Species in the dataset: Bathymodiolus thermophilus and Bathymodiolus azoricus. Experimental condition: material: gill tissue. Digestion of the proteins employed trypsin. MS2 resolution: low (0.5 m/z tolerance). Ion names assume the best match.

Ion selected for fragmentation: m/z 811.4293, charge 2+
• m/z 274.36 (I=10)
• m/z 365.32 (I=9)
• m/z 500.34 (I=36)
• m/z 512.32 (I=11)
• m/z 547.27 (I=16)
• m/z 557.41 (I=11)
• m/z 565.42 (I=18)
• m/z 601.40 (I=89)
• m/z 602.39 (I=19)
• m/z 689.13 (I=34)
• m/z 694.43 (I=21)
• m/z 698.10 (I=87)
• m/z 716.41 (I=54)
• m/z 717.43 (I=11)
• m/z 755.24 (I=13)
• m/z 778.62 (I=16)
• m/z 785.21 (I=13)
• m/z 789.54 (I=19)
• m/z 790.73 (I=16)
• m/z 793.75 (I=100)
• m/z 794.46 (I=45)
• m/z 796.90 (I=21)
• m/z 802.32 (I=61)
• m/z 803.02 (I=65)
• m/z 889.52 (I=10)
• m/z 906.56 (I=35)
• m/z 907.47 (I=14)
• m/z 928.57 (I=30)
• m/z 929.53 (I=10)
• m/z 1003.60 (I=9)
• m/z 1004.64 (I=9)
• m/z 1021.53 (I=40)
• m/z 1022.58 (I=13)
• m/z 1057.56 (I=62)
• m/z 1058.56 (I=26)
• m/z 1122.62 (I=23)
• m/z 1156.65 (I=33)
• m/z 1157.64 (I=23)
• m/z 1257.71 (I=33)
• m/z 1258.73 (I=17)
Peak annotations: 274.36: y2; 500.34: y4; 601.40: y5; 716.41: y6; 928.57: y8; 1057.56: y9; 1156.65: y10; 1257.71: y11; 698.10: y12++; 755.24: y13++; 365.32: b3; 565.42: b5; 694.43: b6; 906.56: b8; 1021.53: b9; 1122.62: b10; 547.27: b5-H2O; 789.54: b7-H2O; 889.52: b8-NH3; 1003.60: b9-H2O; 1004.64: b9-NH3; 802.32: parent-H2O++; 602.39: y5 isotope; 717.43: y6 isotope; 907.47: b8 isotope; 929.53: y8 isotope; 1022.58: b9 isotope; 1058.56: y9 isotope; 1157.64: y10 isotope; 1258.73: y11 isotope
Sequence: INHTVELVDTPEVR
Certainty: almost certain, 99%
Formula: C70H116N20O24 | Calculated monoisotopic mass: 1620.8471 Da | Precursor mass error: -1.9 ppm | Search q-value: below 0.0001